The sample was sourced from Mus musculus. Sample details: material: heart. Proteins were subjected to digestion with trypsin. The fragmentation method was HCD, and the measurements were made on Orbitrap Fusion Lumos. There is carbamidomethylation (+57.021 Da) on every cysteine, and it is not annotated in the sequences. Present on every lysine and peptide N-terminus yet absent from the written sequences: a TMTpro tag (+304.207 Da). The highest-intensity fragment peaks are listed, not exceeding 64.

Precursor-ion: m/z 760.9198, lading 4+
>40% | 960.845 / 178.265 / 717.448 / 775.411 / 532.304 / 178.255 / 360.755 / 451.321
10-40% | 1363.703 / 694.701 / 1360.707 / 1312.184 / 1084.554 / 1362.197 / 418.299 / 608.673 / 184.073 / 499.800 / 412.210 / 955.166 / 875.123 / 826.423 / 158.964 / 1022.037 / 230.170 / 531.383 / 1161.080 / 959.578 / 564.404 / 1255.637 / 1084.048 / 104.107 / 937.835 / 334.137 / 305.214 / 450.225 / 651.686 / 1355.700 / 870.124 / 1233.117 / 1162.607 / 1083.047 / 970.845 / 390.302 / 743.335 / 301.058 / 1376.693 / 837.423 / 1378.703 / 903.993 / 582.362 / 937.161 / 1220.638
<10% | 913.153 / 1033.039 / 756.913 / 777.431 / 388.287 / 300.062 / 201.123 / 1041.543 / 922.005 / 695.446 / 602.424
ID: ILADLEEENRNLQAEYDRLK - near certain, 99%
PTMs: only the fixed ones
Precursor error: +0.5 ppm
Bonds covered: 13 of 19
Protein: Dystrophin (Dmd, P11531)
Residues: 3502-3521
Organism: Mus musculus
Interpreted peaks: 305.214 -> tag ion, 360.755 -> y3++, 390.302 -> a1+, 418.299 -> b1+, 451.321 -> y1+, 499.800 -> y5++, 531.383 -> b2+, 564.404 -> y2+, 602.424 -> b3+, 608.673 -> y12+++, 651.686 -> y13+++, 694.701 -> y14+++, 717.448 -> b4+, 775.411 -> y16+++, 777.431 -> y10++, 826.423 -> b18+++, 837.423 -> y18+++, 875.123 -> y19+++, 903.993 -> y12-NH3++, 922.005 -> b13++, 959.578 -> b6+, 1022.037 -> b15++, 1033.039 -> y14-NH3++, 1041.543 -> y14++, 1161.080 -> b17++, 1162.607 -> y16++, 1255.637 -> y18++, 1312.184 -> y19++